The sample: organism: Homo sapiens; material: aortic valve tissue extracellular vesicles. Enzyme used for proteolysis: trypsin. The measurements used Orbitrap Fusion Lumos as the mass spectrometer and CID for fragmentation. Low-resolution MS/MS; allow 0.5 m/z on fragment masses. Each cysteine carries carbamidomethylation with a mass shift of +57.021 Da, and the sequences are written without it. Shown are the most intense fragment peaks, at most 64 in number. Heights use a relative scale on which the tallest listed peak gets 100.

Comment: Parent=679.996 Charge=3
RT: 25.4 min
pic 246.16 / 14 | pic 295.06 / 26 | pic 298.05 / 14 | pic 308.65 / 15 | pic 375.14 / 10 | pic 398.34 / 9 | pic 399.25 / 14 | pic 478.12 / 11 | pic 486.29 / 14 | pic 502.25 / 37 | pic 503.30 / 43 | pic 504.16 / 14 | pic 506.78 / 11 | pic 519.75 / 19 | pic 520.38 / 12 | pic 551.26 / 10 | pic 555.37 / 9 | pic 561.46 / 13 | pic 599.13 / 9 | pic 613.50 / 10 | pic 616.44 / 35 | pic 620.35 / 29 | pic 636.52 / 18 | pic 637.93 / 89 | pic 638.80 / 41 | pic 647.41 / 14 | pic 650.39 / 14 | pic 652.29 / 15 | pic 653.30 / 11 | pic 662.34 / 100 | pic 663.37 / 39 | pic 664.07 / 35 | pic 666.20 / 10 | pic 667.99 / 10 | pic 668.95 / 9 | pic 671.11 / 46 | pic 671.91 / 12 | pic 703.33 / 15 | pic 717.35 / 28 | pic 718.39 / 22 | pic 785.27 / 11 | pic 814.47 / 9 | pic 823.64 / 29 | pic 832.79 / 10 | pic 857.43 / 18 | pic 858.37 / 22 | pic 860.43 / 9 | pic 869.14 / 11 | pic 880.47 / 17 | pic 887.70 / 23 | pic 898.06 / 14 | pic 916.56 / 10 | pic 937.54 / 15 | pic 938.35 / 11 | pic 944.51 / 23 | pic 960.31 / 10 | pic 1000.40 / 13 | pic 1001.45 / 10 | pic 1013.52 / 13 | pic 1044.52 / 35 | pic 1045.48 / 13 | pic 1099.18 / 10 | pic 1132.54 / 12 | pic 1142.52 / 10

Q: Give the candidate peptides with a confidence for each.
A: {"LKEDAQEGETGYTLQEAR": 0.99}

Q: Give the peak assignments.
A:
mz,ion
246.16,y2+
375.14,y3+
486.29,b4+
503.30,y4+
504.16,y4+ isotope
519.75,y9++
551.26,b10++
616.44,y5+
652.29,b12-H2O++
717.35,y6+
814.47,b7+
880.47,y7+
937.54,y8+
938.35,y8+ isotope
1000.40,b9+
1001.45,b9+ isotope

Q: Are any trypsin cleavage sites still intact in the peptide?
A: The chain stayed uncut after K2, which makes 1.